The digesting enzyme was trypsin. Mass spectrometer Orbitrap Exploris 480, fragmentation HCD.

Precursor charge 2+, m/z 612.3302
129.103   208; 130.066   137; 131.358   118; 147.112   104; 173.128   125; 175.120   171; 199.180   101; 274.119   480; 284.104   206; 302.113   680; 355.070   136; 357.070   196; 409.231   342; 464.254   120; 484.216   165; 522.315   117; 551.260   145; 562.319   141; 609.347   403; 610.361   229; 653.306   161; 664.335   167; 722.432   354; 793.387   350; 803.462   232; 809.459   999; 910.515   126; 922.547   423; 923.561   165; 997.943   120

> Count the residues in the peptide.
10 residues.

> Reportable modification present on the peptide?
No modification to report.

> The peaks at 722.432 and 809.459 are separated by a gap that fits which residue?
A residue mass of 87.032, that of serine (S), matches the observed gap of 87.027.

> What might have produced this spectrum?
1. DWLSISLPHR (confident, 99%)

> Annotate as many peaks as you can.
175.120: y(1), 274.119: a(2), 284.104: b(2)-H2O, 302.113: b(2), 409.231: y(3), 484.216: b(4)-H2O, 522.315: y(4), 609.347: y(5), 722.432: y(6), 809.459: y(7), 922.547: y(8)

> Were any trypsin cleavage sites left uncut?
Zero.

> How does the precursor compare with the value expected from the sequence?
m/z (calc) = 612.3302; error = 0.0 ppm.

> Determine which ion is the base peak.
At m/z 809.459 the ion is y(7), which denotes the last 7 residues (SISLPHR), charge 1+.

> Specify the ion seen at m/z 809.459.
The peak at m/z 809.459 comes from y(7), that is, the last 7 residues (SISLPHR), charge 1+.